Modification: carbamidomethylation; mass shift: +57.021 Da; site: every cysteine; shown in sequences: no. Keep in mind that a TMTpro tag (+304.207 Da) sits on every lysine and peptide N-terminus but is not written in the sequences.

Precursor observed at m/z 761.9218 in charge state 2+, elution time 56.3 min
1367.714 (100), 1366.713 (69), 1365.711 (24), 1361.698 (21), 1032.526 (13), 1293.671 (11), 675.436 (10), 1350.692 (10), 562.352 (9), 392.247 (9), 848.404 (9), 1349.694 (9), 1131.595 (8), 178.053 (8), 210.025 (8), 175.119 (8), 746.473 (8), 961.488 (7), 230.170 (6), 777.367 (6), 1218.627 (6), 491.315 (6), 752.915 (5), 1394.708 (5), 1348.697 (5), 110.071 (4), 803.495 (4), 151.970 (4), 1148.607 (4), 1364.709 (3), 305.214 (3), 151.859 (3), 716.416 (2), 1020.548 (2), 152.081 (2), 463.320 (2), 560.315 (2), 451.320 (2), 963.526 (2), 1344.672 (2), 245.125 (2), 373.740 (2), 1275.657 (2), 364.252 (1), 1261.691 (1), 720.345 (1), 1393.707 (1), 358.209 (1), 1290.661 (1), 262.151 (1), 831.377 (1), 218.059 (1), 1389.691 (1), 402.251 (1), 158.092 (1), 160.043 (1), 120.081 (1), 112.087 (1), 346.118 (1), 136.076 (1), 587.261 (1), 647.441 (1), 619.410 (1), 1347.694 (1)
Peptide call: SVALAGCGQLSR
Posterior probability: 99%
Modifications: only the fixed ones; Calculated mass: 1521.8258 Da; Error: +2.1 ppm; Bond coverage: 11 of 11; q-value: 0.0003; Precursor neutral mass: 1521.829 Da
Peak labels:
1367.714 (100) ?, 1366.713 (69) ?, 1365.711 (24) ?, 1361.698 (21) ?, 1032.526 (13) y10, 1293.671 (11) ?, 675.436 (10) b4, 1350.692 (10) ?, 562.352 (9) b3, 392.247 (9) b1, 848.404 (9) y8, 1349.694 (9) ?, 1131.595 (8) y11, 178.053 (8) ?, 210.025 (8) ?, 175.119 (8) y1, 746.473 (8) b5, 961.488 (7) y9, 230.170 (6) ?, 777.367 (6) y7, 1218.627 (6) ?, 491.315 (6) b2, 752.915 (5) p-H2O 2+, 1394.708 (5) ?, 1348.697 (5) ?, 110.071 (4) ?, 803.495 (4) b6, 151.970 (4) ?, 1148.607 (4) b9, 1364.709 (3) ?, 305.214 (3) cleaved tag, 151.859 (3) ?, 716.416 (2) ?, 1020.548 (2) b8, 152.081 (2) ?, 463.320 (2) a2, 560.315 (2) y5, 451.320 (2) ?, 963.526 (2) b7, 1344.672 (2) ?, 245.125 (2) y2-NH3, 373.740 (2) ?, 1275.657 (2) ?, 364.252 (1) a1, 1261.691 (1) b10, 720.345 (1) y6, 1393.707 (1) ?, 358.209 (1) y3-NH3, 1290.661 (1) ?, 262.151 (1) y2, 831.377 (1) y8-NH3, 218.059 (1) ?, 1389.691 (1) ?, 402.251 (1) ?, 158.092 (1) y1-NH3, 160.043 (1) ?, 120.081 (1) ?, 112.087 (1) Imm-R-NH3, 346.118 (1) internal CGQ, 136.076 (1) ?, 587.261 (1) ?, 647.441 (1) a4, 619.410 (1) ?, 1347.694 (1) ?

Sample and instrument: Species in the dataset: Acyrthosiphon pisum and Mus musculus. Carbonate membrane enrichment, NEM blocking of free cysteines, Lys-C/trypsin digestion, TMTpro labelling, SDC acid precipitation, DTT de-palmitoylation and iodoacetamide alkylation, high-pH RP fractionation into 20 fractions; nanoLC C18, Orbitrap Exploris 480, HCD. Sample details: material: tissue membrane protein fraction (pooled TMT mix of six tissues); tmt channels: kidney, heart, brain, liver, brown adipose tissue, white adipose tissue (2 replicates each), tissue mixture; extract: SDC-ACE enriched de-palmitoylated peptides; method: TMTpro labelling, high pH RP fractionation, Orbitrap Exploris 480, HCD; fraction: high pH fraction 05. Digestion enzyme: trypsin. Frag. method: HCD.